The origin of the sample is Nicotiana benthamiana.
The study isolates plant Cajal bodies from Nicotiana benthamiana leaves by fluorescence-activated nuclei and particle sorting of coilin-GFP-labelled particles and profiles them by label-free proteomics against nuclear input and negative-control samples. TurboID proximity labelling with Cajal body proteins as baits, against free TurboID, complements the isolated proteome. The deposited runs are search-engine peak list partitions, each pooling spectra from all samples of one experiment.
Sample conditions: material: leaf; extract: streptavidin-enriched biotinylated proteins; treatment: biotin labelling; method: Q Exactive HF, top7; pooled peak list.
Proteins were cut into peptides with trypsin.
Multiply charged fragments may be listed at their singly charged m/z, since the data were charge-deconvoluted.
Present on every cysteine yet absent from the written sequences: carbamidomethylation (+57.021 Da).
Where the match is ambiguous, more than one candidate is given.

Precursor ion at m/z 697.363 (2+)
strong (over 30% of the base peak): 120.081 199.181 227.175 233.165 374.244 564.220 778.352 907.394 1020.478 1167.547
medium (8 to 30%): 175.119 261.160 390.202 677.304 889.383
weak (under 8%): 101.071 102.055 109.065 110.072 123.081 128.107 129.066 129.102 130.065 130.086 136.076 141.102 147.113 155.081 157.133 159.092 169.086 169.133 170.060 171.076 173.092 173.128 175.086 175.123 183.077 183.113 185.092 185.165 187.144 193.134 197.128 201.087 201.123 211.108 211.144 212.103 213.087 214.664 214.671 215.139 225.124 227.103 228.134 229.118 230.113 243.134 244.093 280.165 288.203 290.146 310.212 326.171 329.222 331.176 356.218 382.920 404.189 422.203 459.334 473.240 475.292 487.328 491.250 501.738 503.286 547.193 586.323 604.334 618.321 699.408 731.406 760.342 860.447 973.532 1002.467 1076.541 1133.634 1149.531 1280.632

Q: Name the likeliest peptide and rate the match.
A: IIFLETICNDR [0.99]

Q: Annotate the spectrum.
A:
102.055	imm(E)
120.081	imm(F)
175.119	y1
187.144	internal-TI-CO
197.128	internal-TI-H2O
199.181	a2
215.139	internal-TI
225.124	internal-LE-H2O
227.175	b2
233.165	internal-IF-CO
243.134	internal-LE
261.160	internal-IF
290.146	y2
374.244	b3
390.202	internal-FLE
404.189	y3
459.334	a4
487.328	b4
491.250	internal-FLET
501.738	y8-H2O²⁺
503.286	internal-IFLE
547.193	y4-NH3
564.220	y4
677.304	y5
699.408	b6-H2O
760.342	y6-H2O
778.352	y6
889.383	y7-H2O
907.394	y7
1002.467	y8-H2O
1020.478	y8
1149.531	y9-H2O
1167.547	y9
1280.632	y10

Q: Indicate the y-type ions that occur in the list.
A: y1, y2, y3, y4, y5, y6, y7, y8, y9 and y10.

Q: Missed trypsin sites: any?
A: No missed cleavages.

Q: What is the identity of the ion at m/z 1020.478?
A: Peak at m/z 1020.478, assigned y8: the last 8 residues (LETICNDR), charge 1+.

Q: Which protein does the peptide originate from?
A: 6-phosphofructo-2-kinase/fructose-2, 6-bisphosphatase-like (LOC104231387, A0A1U7X715, Nicotiana sylvestris), residues 456 to 466; the same sequence is also encoded elsewhere (other genes: 2).